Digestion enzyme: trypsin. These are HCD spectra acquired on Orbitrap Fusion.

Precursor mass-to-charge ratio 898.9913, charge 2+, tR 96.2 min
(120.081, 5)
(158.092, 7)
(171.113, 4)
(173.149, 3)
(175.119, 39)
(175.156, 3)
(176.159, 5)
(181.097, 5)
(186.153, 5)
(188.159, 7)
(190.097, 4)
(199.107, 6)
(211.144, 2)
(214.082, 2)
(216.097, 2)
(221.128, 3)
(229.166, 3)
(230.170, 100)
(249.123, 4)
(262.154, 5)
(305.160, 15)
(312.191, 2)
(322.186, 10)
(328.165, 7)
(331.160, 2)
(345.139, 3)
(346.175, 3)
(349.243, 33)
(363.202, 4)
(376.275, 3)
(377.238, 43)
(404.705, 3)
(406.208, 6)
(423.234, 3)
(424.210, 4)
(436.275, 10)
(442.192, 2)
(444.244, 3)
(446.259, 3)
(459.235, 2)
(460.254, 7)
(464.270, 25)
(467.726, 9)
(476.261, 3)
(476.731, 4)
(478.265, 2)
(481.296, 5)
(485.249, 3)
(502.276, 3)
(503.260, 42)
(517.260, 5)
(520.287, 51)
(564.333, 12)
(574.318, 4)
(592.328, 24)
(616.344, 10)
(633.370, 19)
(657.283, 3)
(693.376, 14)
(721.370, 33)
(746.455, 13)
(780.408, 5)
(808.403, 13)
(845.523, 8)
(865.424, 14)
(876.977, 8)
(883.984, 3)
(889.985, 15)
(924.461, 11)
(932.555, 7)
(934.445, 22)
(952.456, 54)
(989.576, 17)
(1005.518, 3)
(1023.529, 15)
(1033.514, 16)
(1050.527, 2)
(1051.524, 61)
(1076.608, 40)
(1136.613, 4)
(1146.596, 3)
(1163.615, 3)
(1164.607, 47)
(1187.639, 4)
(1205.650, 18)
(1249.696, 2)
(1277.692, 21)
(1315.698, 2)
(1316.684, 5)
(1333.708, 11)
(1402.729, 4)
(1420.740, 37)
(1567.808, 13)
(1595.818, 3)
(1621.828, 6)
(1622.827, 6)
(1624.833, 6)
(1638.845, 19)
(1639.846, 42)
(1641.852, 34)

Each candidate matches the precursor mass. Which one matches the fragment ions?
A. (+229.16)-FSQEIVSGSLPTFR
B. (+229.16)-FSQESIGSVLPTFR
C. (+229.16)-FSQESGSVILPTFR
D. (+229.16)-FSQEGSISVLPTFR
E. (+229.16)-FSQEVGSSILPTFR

C, peptide (+229.16)-FSQESGSVILPTFR.

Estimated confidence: secure, 99%
Fragment annotation:
| m/z | ion |
|---|---|
| 175.119 | y1+ |
| 322.186 | y2+ |
| 423.234 | y3+ |
| 520.287 | y4+ |
| 633.370 | y5+ |
| 746.455 | y6+ |
| 845.523 | y7+ |
| 932.555 | y8+ |
| 989.576 | y9+ |
| 1076.608 | y10+ |
| 1205.650 | y11+ |
| 1333.708 | y12+ |
| 1420.740 | y13+ |
| 377.238 | b1+ |
| 464.270 | b2+ |
| 592.328 | b3+ |
| 721.370 | b4+ |
| 808.403 | b5+ |
| 865.424 | b6+ |
| 952.456 | b7+ |
| 1051.524 | b8+ |
| 1164.607 | b9+ |
| 1277.692 | b10+ |
| 158.092 | y1-NH3+ |
| 305.160 | y2-NH3+ |
| 406.208 | y3-NH3+ |
| 502.276 | y4-H2O+ |
| 503.260 | y4-NH3+ |
| 616.344 | y5-NH3+ |
| 1187.639 | y11-H2O+ |
| 1315.698 | y12-H2O+ |
| 1316.684 | y12-NH3+ |
| 1402.729 | y13-H2O+ |
| 446.259 | b2-H2O+ |
| 574.318 | b3-H2O+ |
| 934.445 | b7-H2O+ |
| 1033.514 | b8-H2O+ |
| 1146.596 | b9-H2O+ |
| 349.243 | a1+ |
| 436.275 | a2+ |
| 564.333 | a3+ |
| 693.376 | a4+ |
| 780.408 | a5+ |
| 924.461 | a7+ |
| 1023.529 | a8+ |
| 1136.613 | a9+ |
| 1249.696 | a10+ |
| 889.985 | parent-H2O++ |
| 171.113 | internal-PT-CO |
| 181.097 | internal-PT-H2O |
| 199.107 | internal-PT |
| 211.144 | internal-LP |
| 216.097 | internal-SQ |
| 221.128 | internal-TF-CO |
| 249.123 | internal-TF |
| 312.191 | internal-LPT |
| 328.165 | internal-PTF-H2O |
| 331.160 | internal-SGSV |
| 345.139 | internal-SQE |
| 346.175 | internal-PTF |
| 120.081 | immonium F |
| 230.170 | intact tag |